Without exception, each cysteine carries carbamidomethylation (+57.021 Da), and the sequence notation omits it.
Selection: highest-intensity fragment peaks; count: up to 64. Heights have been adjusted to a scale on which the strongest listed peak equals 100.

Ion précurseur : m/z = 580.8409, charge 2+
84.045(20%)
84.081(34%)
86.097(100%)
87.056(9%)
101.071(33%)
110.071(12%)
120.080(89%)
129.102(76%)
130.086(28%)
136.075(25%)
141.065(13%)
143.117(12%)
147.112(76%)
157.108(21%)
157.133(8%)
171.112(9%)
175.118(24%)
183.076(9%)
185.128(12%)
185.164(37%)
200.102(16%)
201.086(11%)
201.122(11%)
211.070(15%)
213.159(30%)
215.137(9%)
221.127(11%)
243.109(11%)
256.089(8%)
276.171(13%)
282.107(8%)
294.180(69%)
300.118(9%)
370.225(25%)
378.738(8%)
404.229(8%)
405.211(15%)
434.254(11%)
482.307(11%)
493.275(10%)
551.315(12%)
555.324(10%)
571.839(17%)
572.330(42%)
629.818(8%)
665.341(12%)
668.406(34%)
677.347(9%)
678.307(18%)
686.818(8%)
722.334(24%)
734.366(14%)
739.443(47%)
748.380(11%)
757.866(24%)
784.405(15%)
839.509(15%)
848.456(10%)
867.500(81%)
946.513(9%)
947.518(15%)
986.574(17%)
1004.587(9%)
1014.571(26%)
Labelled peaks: 84.045 -> imm Q-17, 84.081 -> imm K-17, 86.097 -> imm L/I, 101.071 -> imm Q, 120.080 -> imm F, 129.102 -> y(1)-18, 130.086 -> y(1)-17, 147.112 -> y(1), 157.133 -> internal LA-28, 185.128 -> internal LA, 200.102 -> internal AQ, 201.122 -> internal SL, 276.171 -> y(2)-18, 294.180 -> y(2), 370.225 -> b(7)^2, 404.229 -> y(3)-18, 405.211 -> y(3)-17, 434.254 -> b(8)^2, 493.275 -> y(4), 555.324 -> b(5), 571.839 -> parent-18^2, 572.330 -> parent-17^2, 668.406 -> b(6), 739.443 -> b(7), 839.509 -> a(8), 867.500 -> b(8), 986.574 -> a(9), 1014.571 -> b(9)
Leading candidate: RPTSLLAQFK
Certainty: 0.99
Mods: none
Elemental formula: C53H89N15O14
Theoretical neutral mass: 1159.6713 Da
Precursor error: -3.5 ppm
Neutral mass: 1159.667 Da
Residues the ladder does not order: R1-L5

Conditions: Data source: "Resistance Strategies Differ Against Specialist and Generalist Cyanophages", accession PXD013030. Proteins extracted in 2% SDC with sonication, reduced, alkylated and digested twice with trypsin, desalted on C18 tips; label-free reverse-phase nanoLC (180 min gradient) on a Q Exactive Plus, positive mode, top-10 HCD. The sample: organism: Synechococcus; treatment: cyanophage infection. Cleaved with trypsin. Fragmentation method: HCD.